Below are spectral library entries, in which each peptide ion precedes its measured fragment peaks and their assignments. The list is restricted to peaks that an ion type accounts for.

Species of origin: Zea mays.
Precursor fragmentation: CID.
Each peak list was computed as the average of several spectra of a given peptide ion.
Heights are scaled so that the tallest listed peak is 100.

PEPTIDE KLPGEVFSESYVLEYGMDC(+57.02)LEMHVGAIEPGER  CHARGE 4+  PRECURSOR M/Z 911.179
458.229	17	y4
587.269	15	y5
610.296	17	b11-H2O++
619.301	17	b11++
662.802	13	y12++
668.834	43	b12++
688.630	17	y18+++
725.376	19	b13++
725.874	25	b13++ M+1
789.896	31	b14++
790.395	34	b14++ M+1
799.361	14	y14++
828.408	28	y8
856.880	26	y15++
871.418	14	b15++
922.403	12	y16++
927.473	12	y9
950.910	79	y17++
951.412	100	y17++ M+1
987.502	15	b9
1032.439	75	y18++
1056.522	13	b10-H2O
1074.534	13	b10
1075.539	17	b10 M+1
1096.960	42	y19++
1153.506	37	y20++
1203.037	14	y21++
1237.599	29	b11
1336.669	18	b12
Assignment confidence: very strong, 99%

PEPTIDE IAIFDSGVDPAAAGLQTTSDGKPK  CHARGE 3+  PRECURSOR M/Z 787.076
244.161	13	y2
472.236	16	y9-H2O++
631.340	13	y6
637.335	19	y13++
721.376	57	y15++
725.688	21	y22+++
732.381	33	y7
778.890	60	y16++
833.423	35	y8
856.932	33	y18++
900.444	52	y19++
918.441	17	b9
957.964	69	y20++
961.486	29	y9
1022.487	16	y21-H2O++
1031.497	100	y21++
1086.526	13	b11
1088.038	24	y22++
1123.557	15	y23++
1131.588	27	y11
1202.626	32	y12
Assignment confidence: very strong, 99%

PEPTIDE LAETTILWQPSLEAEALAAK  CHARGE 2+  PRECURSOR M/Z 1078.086
415.213	12	b4
427.212	6	int(PSLE)
473.300	5	y5
498.247	29	b5-H2O
516.259	24	b5
601.348	9	a6
611.331	62	b6-H2O
629.344	57	b6
673.380	4	y7
724.413	35	b7-H2O
742.424	79	b7
802.419	6	y8
900.510	8	a8
910.492	26	b8-H2O
928.501	40	b8
1002.531	6	y10
1038.550	12	b9-H2O
1039.551	15	b9-H2O M+1
1056.560	51	b9
1099.588	100	y11
1227.650	38	y12
1413.721	19	y13
1526.797	4	y14
Assignment confidence: very strong, 99%

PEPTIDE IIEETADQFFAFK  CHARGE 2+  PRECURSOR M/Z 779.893
227.174	38	b2
356.216	53	b3
365.210	61	y3
485.254	31	b4
512.277	64	y4
586.302	49	b5
657.793	32	y11-H2O++
659.344	40	y5
771.382	64	precursor-NH3++
787.410	44	y6
902.431	95	y7
973.469	97	y8
1074.511	96	y9
1203.552	71	y10
1332.593	100	y11
Assignment confidence: very strong, 99%